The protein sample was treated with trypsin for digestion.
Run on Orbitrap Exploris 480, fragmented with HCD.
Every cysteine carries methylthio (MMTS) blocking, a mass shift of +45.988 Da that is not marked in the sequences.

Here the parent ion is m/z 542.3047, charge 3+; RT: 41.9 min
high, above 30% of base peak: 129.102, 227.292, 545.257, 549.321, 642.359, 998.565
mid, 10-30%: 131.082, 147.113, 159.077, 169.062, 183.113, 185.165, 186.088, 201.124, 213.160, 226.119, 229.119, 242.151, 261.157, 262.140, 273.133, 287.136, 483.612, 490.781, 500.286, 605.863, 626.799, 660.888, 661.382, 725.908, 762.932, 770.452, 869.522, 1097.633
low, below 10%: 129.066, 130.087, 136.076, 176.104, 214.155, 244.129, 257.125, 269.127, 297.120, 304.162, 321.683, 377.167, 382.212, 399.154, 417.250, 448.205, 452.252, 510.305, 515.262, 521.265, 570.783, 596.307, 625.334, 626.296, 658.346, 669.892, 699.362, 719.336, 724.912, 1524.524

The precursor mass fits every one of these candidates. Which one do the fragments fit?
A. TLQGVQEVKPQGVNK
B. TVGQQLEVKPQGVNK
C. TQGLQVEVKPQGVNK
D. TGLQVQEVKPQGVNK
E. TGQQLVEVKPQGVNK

E, namely TGQQLVEVKPQGVNK.

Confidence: near certain
Interpreted peaks: 129.102: y1-H2O | 642.359: y6 | 549.321: y10++ | 998.565: y9 | 147.113: y1 | 770.452: y7 | 159.077: b2 | 229.119: internal VE | 287.136: b3 | 661.382: y12-NH3++ | 201.124: internal VE-CO | 869.522: y8 | 226.119: internal PQ | 605.863: y11++ | 261.157: y2 | 131.082: y2++ | 185.165: internal LV-CO | 186.088: internal GQ | 1097.633: y10 | 213.160: internal LV | 242.151: internal QL | 490.781: y9-H2O++ | 660.888: y12-H2O++ | 214.155: internal QL-CO | 724.912: y13-H2O++ | 130.087: y1-NH3 | 417.250: y4 | 625.334: y6-NH3 | 244.129: y2-NH3 | 269.127: b3-H2O | 669.892: y12++ | 382.212: internal PQGV | 257.125: internal QQ | 321.683: y6++